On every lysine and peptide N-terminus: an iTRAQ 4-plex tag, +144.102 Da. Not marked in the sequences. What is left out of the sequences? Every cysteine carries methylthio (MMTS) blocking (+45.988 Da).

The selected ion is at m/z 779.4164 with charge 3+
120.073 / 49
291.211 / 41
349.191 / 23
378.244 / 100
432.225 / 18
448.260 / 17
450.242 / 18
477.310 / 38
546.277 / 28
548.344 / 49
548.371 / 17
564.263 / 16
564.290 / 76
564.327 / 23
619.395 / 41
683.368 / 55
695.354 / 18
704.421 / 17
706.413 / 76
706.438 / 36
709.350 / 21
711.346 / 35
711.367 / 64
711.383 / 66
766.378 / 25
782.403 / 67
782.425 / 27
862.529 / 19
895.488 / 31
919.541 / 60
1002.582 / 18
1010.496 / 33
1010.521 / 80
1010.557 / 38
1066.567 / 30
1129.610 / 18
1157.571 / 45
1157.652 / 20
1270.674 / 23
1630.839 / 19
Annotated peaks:
- 291.211: y1
- 378.244: y2
- 477.310: y3
- 548.344: y4
- 619.395: y5
- 706.413: y6
- 919.541: y9
- 1066.567: y10
- 450.242: b3
- 564.290: b4
- 711.367: b5
- 782.403: b6
- 895.488: b7
- 1010.496: b8
- 1157.571: b9
- 1270.674: b10
- 546.277: b4-H2O
Suggested sequence: GFTNFALDFLM[+15.9949]GGVSAAVSK
Estimated probability: 99%
PTMs: oxidation on M11 | Theoretical neutral mass: 2335.2126 Da | Mass error: +6.3 ppm | Share of listed intensity explained: 55% | Bonds covered: 15 of 19 | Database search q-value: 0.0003 | Residues the ladder does not order: G1-T3, G12-V14

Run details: The origin of the sample is Arabidopsis thaliana. The sample: material: root; fraction: SCX fraction 48. The digesting enzyme was trypsin. Analysis was carried out on TripleTOF 5600.